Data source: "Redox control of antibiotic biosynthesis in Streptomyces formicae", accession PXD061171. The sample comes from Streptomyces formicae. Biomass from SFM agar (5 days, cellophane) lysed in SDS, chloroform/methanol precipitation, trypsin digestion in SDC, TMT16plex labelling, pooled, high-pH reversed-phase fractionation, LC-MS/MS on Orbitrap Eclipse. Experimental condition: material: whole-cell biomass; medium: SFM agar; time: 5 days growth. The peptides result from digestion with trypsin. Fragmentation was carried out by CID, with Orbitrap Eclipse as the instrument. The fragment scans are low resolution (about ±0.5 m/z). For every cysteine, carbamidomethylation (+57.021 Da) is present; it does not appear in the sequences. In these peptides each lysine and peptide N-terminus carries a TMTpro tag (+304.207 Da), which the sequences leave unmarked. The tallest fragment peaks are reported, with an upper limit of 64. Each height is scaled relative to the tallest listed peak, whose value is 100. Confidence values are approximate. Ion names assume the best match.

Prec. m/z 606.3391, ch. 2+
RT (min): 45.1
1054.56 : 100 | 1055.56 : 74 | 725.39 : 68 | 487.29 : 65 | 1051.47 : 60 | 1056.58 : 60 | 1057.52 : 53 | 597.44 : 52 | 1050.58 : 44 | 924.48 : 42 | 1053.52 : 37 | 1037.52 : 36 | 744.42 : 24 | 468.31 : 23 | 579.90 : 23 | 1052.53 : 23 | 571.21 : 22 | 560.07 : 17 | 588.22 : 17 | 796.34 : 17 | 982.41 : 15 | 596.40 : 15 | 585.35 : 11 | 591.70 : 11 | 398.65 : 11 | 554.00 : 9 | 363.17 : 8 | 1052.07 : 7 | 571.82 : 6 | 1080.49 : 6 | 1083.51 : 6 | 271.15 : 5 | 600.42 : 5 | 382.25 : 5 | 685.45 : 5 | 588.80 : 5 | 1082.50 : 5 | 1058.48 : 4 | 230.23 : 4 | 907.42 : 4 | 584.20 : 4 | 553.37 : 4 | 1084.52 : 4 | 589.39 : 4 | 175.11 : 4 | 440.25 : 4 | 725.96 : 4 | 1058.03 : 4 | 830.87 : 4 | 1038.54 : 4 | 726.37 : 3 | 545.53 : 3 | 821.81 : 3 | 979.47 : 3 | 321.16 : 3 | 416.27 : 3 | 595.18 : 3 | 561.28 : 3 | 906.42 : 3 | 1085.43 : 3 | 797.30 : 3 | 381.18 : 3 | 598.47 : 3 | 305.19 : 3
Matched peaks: {"y1": 175.11, "y3": 416.27, "y4": 487.29, "y6": 744.42, "b1": 468.31, "b2": 596.40, "b3": 725.39, "b4": 796.34, "b5": 924.48, "b6": 1037.52, "y2-NH3": 271.15, "b5-H2O": 906.42, "b5-NH3": 907.42, "a1": 440.25, "prec-H2O++": 597.44, "b4 isotope": 797.30, "b6 isotope": 1038.54}
Candidates, best first:
1) YQEAQIR | firm, 99%
Mods: only the fixed ones
Chemical formula: C47[13C]7H87N13[15N]2O16
Precursor error: +0.5 ppm
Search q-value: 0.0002
Neutral mass: 1210.664 Da
Stretches of unproven order: none